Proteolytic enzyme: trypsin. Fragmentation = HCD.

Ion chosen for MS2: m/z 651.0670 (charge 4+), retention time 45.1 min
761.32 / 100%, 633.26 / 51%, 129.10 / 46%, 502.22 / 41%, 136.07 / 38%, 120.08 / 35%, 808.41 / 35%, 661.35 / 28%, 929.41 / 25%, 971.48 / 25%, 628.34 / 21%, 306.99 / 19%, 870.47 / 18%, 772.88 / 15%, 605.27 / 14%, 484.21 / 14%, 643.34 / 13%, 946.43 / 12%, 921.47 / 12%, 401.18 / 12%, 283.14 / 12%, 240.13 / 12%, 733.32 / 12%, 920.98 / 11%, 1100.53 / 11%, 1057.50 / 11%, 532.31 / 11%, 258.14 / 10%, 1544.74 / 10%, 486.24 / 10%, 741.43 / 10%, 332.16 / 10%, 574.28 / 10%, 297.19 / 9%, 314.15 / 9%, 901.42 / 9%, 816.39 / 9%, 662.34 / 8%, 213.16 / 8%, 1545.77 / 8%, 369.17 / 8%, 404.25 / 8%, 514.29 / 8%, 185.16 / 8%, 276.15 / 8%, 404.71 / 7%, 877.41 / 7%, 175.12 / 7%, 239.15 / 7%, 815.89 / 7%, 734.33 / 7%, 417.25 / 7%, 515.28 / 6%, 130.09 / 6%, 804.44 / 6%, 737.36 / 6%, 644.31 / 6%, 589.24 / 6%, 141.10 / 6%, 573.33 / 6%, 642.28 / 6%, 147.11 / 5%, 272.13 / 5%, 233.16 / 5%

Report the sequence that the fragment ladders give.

Charge 4+ and m/z 651.0670 put the neutral mass of the precursor at 2600.239 Da.

y series, C-terminal end first, starting from the mass of water plus a proton (19.018):
y1 147.11: +128.09 = K
y2 276.15: +129.04 = E
y3 404.25: +128.10 = K
y4 532.31: +128.06 = Q
y5 661.35: +129.04 = E
y6 808.41: +147.06 = F
y7 971.48: +163.07 = Y
y8 1100.53: +129.05 = E
Going from the last y ion to the whole peptide (MH+): 1500.72 = an open gap

b ions, from the N-terminus, starting at a proton (1.007):
b2 272.13: +271.12 = a gap consistent with D + R
b3 401.18: +129.05 = E
b4 502.22: +101.04 = T
b5 633.26: +131.04 = M
b6 761.32: +128.06 = Q
b8 929.41: +168.09 = a gap consistent with A + P
b9 1057.50: +128.09 = K

Given the precursor mass, the b ion at 1057.50 and the y ion at 1100.53 break bonds that are 444.22 apart: an open gap

From these steps alone: [271.12 Da]ETMQ[168.09 Da]K[444.22 Da]EYFEQKEK.

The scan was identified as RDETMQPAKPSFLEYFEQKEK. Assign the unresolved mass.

271.12 = RD (calculated 271.128)
168.09 = PA (calculated 168.090)
444.22 = PSFL (calculated 444.237)
Its calculated mass is 2600.258 Da, and the precursor gives 2600.239.

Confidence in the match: 99%
Annotation: 147.11: y1, 276.15: y2, 404.25: y3, 532.31: y4, 661.35: y5, 808.41: y6, 404.71: y6++, 971.48: y7, 486.24: y7++, 1100.53: y8, 1544.74: y12, 772.88: y12++, 920.98: y15++, 272.13: b2, 401.18: b3, 502.22: b4, 633.26: b5, 761.32: b6, 929.41: b8, 1057.50: b9, 815.89: b14++, 129.10: y1-H2O, 130.09: y1-NH3, 258.14: y2-H2O, 514.29: y4-H2O, 515.28: y4-NH3, 643.34: y5-H2O, 484.21: b4-H2O, 605.27: a5, 901.42: a8, 297.19: int(PAK), 314.15: int(PSF-H2O), 332.16: int(PSF), 628.34: int(PAKPSF), 120.08: F immonium, 136.07: Y immonium, 816.39: b14++ isotope